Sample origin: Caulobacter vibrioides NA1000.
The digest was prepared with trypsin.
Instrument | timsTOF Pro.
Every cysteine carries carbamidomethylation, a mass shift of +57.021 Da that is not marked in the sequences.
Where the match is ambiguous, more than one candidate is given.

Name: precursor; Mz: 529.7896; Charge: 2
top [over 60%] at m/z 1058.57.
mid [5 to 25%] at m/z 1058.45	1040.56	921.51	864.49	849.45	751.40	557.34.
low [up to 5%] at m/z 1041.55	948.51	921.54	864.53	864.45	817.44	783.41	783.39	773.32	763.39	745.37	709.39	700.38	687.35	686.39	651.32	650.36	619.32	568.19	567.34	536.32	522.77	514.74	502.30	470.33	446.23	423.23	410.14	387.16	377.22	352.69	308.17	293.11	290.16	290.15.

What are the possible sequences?
#1 HGITNLFTR (prob. 99%)

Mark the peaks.
| m/z | ion |
|---|---|
| 290.16 | b3-H2O |
| 308.17 | b3 |
| 423.23 | y3 |
| 536.32 | y4 |
| 619.32 | b6-NH3 |
| 650.36 | y5 |
| 751.40 | y6 |
| 783.41 | b7 |
| 864.49 | y7 |
| 921.51 | y8 |
| 1058.57 | precursor |

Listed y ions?
y3, y4, y5, y6, y7 and y8.

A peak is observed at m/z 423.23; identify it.
At m/z 423.23 the ion is y3, which denotes the last 3 residues (FTR), charge 1+.

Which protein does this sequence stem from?
Glucose-1-phosphate thymidylyltransferase (CCNA_01199, A0A0H3C7C7), residues 114 to 122.